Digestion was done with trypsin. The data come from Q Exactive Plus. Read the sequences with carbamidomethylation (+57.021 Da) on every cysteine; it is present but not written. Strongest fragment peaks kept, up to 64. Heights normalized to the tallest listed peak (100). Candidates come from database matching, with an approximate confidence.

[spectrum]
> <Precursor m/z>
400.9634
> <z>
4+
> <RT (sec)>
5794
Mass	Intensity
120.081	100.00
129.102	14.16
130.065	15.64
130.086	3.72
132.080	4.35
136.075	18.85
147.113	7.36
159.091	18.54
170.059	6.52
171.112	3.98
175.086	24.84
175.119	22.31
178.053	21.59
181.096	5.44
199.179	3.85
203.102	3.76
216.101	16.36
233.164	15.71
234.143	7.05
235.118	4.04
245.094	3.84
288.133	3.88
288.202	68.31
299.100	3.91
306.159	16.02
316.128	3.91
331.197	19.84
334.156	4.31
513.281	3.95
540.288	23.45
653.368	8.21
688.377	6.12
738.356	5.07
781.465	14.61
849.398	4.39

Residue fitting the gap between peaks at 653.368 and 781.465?
For a gap of 128.097, the match is lysine (K), with residue mass 128.095.

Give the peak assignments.
175.119 (y1 +R) | 288.202 (y2 +I) | 540.288 (y4 +HD) | 653.368 (y5 +I) | 781.465 (y6 +K) | 513.281 (y8²⁺ +PM(+15.99)) | 233.164 (a2) | 245.094 (int PM(+15.99)) | 288.133 (int WE-CO) | 306.159 (int FW-CO) | 316.128 (int WE) | 334.156 (int FW) | 738.356 (int PM(+15.99)KIHD) | 120.081 (imm F) | 159.091 (imm W)

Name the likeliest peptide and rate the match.
LFWEPM(+15.99)KIHDIR [0.99]

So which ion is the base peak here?
m/z 120.081, ion imm F, the immonium ion of phenylalanine.

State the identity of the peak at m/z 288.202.
The signal at m/z 288.202 corresponds to y2, namely the last 2 residues (IR), charge 1+.